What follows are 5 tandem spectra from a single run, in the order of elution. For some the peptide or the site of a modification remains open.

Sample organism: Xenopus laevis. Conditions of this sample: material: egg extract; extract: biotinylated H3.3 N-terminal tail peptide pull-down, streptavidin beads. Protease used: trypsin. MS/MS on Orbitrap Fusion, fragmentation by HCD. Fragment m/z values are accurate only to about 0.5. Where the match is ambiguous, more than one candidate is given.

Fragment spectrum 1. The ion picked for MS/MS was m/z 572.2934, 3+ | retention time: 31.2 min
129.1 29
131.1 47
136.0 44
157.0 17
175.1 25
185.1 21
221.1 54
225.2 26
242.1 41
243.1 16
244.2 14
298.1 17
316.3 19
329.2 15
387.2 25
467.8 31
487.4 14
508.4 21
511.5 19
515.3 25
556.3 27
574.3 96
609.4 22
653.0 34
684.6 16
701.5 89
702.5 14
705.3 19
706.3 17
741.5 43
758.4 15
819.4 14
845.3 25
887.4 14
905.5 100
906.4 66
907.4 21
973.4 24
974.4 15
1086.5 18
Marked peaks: none made
Candidate: no peptide assigned

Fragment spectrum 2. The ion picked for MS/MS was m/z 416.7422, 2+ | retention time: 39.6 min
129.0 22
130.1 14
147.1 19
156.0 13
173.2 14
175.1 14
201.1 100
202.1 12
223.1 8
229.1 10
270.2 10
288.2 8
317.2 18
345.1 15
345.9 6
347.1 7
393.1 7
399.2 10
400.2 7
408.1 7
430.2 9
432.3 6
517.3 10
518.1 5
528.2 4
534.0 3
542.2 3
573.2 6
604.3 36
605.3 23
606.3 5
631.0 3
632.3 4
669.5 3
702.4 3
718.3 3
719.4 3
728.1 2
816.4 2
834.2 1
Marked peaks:
147.1,y1 +K
317.2,y3 +GL
430.2,y4 +I
517.3,y5 +S
604.3,y6 +S
229.1,b2 +DI
573.2,b6
129.0,y1-H2O
201.1,a2
288.2,a3
Candidate: DISSIGLK
Estimated confidence: fairly high, 90%
Formula: C36H65N9O13 | Share of listed intensity explained: 52% | Residues the ladder does not order: D1-I2

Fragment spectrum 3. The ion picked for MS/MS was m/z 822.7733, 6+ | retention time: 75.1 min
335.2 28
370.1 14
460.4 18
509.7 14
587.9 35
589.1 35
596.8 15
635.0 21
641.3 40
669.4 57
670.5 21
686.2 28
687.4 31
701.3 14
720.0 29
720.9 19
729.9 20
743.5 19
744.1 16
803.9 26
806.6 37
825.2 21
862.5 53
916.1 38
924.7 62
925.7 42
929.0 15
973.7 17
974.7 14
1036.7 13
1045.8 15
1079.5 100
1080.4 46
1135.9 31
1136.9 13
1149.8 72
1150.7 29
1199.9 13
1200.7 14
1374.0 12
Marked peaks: none made
Candidate: none found

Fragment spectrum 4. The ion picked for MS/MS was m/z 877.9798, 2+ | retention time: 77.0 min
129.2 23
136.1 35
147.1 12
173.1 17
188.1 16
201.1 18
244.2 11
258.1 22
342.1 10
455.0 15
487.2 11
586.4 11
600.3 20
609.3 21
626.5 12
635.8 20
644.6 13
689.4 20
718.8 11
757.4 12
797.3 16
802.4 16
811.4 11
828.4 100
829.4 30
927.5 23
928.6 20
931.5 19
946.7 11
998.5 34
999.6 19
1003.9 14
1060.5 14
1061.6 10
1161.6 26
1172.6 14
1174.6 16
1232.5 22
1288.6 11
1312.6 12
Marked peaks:
147.1,y1 +K
487.2,y4 +LVQ
998.5,y9
1312.6,y12 +SNL
201.1,b2 +SI
757.4,b7
258.1,y2-NH3
173.1,a2
811.4,b8-NH3 or y7-NH3
828.4,y7 or b8
927.5,y8 or b9
999.6,y9 M+1
Candidate: SILESNLAVPEDLVQK
Estimated confidence: high, 98%
Formula: C77H131N19O27 | Share of listed intensity explained: 38% | Residues the ladder does not order: S1-I2, L3-E4, S5-L7, A8-D12, L13-Q15

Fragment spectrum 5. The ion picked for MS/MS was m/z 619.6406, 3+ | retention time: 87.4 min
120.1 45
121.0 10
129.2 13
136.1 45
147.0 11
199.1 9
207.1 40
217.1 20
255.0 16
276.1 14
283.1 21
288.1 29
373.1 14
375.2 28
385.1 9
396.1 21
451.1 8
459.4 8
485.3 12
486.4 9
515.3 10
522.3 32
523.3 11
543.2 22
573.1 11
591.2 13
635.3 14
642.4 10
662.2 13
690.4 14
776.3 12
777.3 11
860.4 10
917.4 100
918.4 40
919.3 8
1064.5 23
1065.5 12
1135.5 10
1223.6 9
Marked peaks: none made
Candidate: not identified